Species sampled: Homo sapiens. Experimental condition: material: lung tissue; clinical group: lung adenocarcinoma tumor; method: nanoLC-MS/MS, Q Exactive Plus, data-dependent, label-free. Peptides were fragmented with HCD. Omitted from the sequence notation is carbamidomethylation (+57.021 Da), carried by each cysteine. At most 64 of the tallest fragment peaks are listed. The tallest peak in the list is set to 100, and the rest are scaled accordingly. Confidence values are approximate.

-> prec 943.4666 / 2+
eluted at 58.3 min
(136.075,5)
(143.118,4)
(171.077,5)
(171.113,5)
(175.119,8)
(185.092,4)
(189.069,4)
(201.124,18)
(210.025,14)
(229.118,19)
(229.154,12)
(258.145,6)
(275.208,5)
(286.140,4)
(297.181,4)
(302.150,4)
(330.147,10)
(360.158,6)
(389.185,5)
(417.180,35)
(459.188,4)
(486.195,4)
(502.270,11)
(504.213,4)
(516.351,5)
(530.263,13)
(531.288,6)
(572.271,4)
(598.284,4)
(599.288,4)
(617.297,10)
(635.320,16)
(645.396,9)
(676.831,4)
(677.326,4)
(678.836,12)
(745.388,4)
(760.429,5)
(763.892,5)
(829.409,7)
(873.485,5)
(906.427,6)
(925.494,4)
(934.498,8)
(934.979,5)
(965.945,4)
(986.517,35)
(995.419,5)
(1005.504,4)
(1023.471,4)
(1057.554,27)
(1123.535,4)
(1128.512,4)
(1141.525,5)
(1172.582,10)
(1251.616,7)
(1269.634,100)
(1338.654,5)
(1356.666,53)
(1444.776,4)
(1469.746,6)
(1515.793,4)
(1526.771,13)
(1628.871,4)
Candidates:
#1 DLMGLSPDAPEDEAGIKK (99%)
Chemical formula: C80H132N20O30S
Theoretical neutral mass: 1884.9139 Da
Error: +2.5 ppm
Matched intensity: 72%
Cleavages seen: 11 of 17
Precursor neutral mass: 1884.919 Da
Stretches of unproven order: D1-L2, P10-D12, A14-I16
Ion assignments:
(136.075,5) unassigned
(143.118,4) int GL-CO
(171.077,5) unassigned
(171.113,5) int GL
(175.119,8) unassigned
(185.092,4) int SP
(189.069,4) int MG
(201.124,18) a2
(210.025,14) unassigned
(229.118,19) b2
(229.154,12) unassigned
(258.145,6) int GLS
(275.208,5) y2
(286.140,4) unassigned
(297.181,4) unassigned
(302.150,4) unassigned
(330.147,10) unassigned
(360.158,6) b3
(389.185,5) a4
(417.180,35) b4
(459.188,4) unassigned
(486.195,4) unassigned
(502.270,11) a5
(504.213,4) unassigned
(516.351,5) y5
(530.263,13) b5
(531.288,6) unassigned
(572.271,4) unassigned
(598.284,4) unassigned
(599.288,4) b6-H2O
(617.297,10) b6
(635.320,16) y12^2
(645.396,9) y6
(676.831,4) unassigned
(677.326,4) unassigned
(678.836,12) y13^2
(745.388,4) unassigned
(760.429,5) unassigned
(763.892,5) y15^2
(829.409,7) y16^2
(873.485,5) unassigned
(906.427,6) unassigned
(925.494,4) unassigned
(934.498,8) unassigned
(934.979,5) unassigned
(965.945,4) unassigned
(986.517,35) y9
(995.419,5) unassigned
(1005.504,4) unassigned
(1023.471,4) unassigned
(1057.554,27) y10
(1123.535,4) unassigned
(1128.512,4) unassigned
(1141.525,5) unassigned
(1172.582,10) y11
(1251.616,7) y12-H2O
(1269.634,100) y12
(1338.654,5) y13-H2O
(1356.666,53) y13
(1444.776,4) unassigned
(1469.746,6) y14
(1515.793,4) unassigned
(1526.771,13) y15
(1628.871,4) unassigned